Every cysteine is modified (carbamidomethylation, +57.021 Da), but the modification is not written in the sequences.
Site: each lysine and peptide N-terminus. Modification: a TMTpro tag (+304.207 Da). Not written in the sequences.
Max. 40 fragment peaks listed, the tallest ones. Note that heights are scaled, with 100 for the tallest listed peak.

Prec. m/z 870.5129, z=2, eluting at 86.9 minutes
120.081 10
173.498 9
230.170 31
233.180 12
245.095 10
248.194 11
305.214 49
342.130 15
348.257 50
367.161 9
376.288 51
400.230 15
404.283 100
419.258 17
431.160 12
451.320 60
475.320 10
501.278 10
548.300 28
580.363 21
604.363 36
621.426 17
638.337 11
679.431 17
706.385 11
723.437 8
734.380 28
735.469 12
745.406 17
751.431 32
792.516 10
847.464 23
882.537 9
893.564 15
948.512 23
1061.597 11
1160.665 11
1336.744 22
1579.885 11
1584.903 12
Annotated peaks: F immonium (120.081), whole tag (305.214), int. PED (342.130), a1 (376.288), b1 (404.283), y1 (451.320), y3 (621.426), y4 (735.469), b4 (745.406), y5 (882.537), y9 (1336.744)
Call: VPEDLFNGLK (99%)
Chemical formula: C68[13C]14H132N14[15N]4O22
Mass error: -0.1 ppm
Intensity explained: 42%
Bond coverage: 6 of 9
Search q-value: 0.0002
From protein: Tetratricopeptide repeat domain 1 (Ttc1, A0ABK0LFF9)
Order not shown by the fragments: P2-D4, G8-L9

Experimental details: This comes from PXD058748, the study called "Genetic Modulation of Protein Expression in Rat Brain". The sample analysed here came from Rattus norvegicus. Sample conditions: material: whole brain. enzyme=trypsin. The mass spectrometer used was Orbitrap Fusion, with HCD as the fragmentation method.